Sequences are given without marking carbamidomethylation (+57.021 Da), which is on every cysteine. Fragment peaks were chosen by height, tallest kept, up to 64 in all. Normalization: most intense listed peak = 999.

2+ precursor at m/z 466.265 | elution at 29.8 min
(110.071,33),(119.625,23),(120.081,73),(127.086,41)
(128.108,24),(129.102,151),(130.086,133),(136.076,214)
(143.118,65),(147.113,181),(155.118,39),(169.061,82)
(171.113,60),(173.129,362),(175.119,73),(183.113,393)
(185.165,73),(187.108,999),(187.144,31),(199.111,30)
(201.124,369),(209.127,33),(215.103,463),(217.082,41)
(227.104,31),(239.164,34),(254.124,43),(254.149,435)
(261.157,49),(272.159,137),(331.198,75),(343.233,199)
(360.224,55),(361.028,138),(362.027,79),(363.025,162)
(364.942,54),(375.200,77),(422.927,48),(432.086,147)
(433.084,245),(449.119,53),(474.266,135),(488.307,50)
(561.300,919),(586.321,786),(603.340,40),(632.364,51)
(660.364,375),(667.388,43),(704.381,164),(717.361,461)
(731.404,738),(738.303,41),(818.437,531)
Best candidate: ISAVSVAER
Chance of being right: 90%
PTMs: none; Calculated monoisotopic mass: 930.5134 Da; Explained intensity: 55%; Bond coverage: 7 of 8; Order taken from the database: A7-E8
Ions assigned:
- int(AV-CO), 143.12
- int(AV), 171.11
- a2, 173.13
- y1, 175.12
- b2-H2O, 183.11
- int(VS), 187.11
- b2, 201.12
- b3-H2O, 254.15
- b3, 272.16
- y3, 375.20
- y4, 474.27
- y5, 561.30
- y6, 660.36
- y7, 731.40
- y8, 818.44

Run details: Origin (species): Homo sapiens. Enzyme used for proteolysis: trypsin. Fragment ions were generated by HCD.